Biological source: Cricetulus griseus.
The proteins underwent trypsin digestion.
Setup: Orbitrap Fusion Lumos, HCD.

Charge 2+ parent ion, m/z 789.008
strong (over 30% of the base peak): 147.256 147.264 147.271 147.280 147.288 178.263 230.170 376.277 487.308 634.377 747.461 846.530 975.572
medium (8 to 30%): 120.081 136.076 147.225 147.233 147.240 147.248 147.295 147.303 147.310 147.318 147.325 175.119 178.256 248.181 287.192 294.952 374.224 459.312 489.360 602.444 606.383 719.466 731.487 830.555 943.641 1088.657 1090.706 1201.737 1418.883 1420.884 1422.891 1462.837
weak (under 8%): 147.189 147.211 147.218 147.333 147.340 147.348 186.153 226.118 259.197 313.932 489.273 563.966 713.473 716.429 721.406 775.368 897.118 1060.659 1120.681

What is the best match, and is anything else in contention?
- (tmt)-GSLFIVELIK(tmt), probability 0.99

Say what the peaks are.
Imm-F 120.081
tag ion 230.170
a1 259.197
b1 287.192
b2 374.224
y1 376.277
a3 459.312
b3 487.308
int. FIVE 489.273
y2 489.360
y3 602.444
a4 606.383
b4 634.377
y4-H2O 713.473
a5 719.466
y4 731.487
b5 747.461
y5 830.555
b6 846.530
y6 943.641
b7 975.572
a8 1060.659
b8 1088.657
y7 1090.706
b9 1201.737